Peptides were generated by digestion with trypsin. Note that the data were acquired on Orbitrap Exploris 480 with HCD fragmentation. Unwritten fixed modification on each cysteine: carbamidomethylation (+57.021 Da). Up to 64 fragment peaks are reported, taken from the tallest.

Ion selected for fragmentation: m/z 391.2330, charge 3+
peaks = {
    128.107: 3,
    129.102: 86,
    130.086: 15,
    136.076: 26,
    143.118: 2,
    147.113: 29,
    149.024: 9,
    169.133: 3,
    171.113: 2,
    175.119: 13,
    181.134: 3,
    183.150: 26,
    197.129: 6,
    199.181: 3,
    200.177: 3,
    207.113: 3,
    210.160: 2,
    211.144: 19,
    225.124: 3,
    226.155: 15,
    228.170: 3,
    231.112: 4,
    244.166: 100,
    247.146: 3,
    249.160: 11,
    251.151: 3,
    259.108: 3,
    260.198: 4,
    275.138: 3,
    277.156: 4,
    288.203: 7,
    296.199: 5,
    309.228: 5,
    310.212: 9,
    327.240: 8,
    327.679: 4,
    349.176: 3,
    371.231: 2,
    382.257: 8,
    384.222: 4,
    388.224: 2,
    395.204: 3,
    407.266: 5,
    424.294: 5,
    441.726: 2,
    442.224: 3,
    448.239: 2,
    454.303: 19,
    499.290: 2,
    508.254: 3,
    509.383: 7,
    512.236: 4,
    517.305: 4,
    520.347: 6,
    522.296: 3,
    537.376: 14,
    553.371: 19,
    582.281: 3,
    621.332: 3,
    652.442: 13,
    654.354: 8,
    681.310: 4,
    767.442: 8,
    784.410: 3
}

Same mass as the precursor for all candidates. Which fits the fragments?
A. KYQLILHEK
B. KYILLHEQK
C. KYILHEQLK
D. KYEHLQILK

C: KYILHEQLK.

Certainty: very strong
Peaks accounted for: y1 (147.113), y2 (260.198), y4 (517.305), y5 (654.354), y5(2+) (327.679), y6 (767.442), y6(2+) (384.222), y8(2+) (522.296), y1-H2O (129.102), y1-NH3 (130.086), y3-NH3 (371.231), y4-H2O (499.290), b2-NH3 (275.138), b3-NH3 (388.224), b7-NH3(2+) (448.239), immonium Y (136.076)
Further peaks fit a co-eluting peptide: KVVPIPK, charge 2, m/z 390.77; its peaks: b2 (228.170), y2 (244.166), b3 (327.240), b4 (424.294), y4 (454.303), b5 (537.376), y5 (553.371), y6 (652.442)